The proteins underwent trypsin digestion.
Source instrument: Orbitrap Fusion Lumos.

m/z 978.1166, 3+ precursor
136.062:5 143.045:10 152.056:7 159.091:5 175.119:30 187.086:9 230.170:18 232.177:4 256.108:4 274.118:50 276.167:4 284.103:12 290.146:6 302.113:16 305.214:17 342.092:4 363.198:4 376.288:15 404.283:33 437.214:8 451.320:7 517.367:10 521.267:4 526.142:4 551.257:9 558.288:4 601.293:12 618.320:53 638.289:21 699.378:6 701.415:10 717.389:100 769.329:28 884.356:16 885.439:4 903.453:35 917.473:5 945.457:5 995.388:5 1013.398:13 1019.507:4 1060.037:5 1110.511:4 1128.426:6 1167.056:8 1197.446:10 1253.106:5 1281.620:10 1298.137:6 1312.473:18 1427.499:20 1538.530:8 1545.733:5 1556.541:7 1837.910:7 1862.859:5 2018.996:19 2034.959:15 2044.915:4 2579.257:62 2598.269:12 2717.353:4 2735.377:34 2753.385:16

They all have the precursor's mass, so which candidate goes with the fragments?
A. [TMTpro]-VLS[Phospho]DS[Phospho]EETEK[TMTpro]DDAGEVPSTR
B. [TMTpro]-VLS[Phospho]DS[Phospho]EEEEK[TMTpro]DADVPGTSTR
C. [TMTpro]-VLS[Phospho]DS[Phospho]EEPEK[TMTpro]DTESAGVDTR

Best fit: B
Looking at matched b and y ions, we get 6 for A, 10 for B and 6 for C.

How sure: very high
Peak identities: y1 175.12, y2 276.17, y3 363.20, y5 521.27, y6 618.32, y7 717.39, y9 903.45, y14 1837.91, b1 404.28, b2 517.37, y6-NH3 601.29, y7-H2O 699.38, y9-H2O 885.44, b4-H3PO4 701.42, a1 376.29, parent-H3PO4 3+ 945.46, whole tag 305.21